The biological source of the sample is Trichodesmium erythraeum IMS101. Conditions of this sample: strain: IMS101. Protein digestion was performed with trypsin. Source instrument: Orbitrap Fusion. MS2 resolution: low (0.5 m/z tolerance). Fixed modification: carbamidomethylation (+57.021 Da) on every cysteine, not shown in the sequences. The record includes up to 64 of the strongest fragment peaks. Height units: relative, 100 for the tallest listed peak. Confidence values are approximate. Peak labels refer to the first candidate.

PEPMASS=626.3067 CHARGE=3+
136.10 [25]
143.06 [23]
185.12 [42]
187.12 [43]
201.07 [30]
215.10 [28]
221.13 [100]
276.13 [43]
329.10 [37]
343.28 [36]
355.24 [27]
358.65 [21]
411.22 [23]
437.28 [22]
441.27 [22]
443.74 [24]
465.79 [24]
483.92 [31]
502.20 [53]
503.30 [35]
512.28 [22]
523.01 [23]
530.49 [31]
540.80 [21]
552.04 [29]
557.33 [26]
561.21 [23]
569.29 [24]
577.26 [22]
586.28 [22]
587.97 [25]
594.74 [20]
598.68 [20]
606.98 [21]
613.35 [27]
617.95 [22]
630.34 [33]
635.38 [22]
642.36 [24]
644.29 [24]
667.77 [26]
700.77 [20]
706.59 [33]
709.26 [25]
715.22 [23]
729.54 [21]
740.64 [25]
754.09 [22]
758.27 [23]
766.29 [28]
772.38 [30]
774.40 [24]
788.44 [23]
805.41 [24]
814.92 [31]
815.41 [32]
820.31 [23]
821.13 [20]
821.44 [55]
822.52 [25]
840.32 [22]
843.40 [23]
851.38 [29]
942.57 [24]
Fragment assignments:
276.13	y2+
502.20	y4+
630.34	y5+
729.54	y6+
843.40	y7+
942.57	y8+
586.28	y10++
814.92	y14++
820.31	b7+
613.35	y5-NH3+
221.13	a2+
Best candidate: TFNN[+0.9840]DLNDVNVKPETR
Confidence: 55%
Other contenders: TFN[+0.9840]NDLNDVNVKPETR - 30%; TFNNDLN[+0.9840]DVNVKPETR - 10%
Same sequence; the site is what is uncertain.
Species: Trichodesmium erythraeum
Neutral mass: 1875.898 Da